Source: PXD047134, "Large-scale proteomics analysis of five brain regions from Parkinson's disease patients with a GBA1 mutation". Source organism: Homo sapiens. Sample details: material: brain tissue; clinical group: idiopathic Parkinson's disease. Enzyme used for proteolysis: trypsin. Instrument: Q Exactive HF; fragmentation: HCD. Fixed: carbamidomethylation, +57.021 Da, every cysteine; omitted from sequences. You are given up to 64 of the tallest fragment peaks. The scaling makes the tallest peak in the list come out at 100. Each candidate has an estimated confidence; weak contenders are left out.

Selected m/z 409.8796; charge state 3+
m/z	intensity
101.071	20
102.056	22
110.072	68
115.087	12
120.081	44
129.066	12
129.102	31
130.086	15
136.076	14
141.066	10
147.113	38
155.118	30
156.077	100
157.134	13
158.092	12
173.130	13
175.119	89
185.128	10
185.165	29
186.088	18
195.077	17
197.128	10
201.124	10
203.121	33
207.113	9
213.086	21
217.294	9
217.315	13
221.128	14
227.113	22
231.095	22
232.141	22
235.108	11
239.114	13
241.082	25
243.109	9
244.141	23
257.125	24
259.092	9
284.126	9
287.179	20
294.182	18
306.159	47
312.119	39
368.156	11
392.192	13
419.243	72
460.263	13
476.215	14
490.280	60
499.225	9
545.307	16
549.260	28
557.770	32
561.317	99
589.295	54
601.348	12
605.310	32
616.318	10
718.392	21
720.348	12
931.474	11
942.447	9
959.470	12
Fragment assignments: immonium Q at 101.07, immonium H at 110.07, immonium F at 120.08, y2 2+ at 129.07, y1 at 156.08, a2 at 173.13, b2 at 201.12, y2-H2O at 239.11, y2 at 257.13, y3-NH3 at 368.16, y4 at 499.23, y9-NH3 2+ at 549.26, y9 2+ at 557.77, b5 at 601.35
Hits: {"LSRPFQNQTH": "99%"}
PTMs: none
Molecular formula: C53H82N18O16
Mass error: +1.1 ppm
Intensity explained: 25%
Peptide ends: one end was not made by the enzyme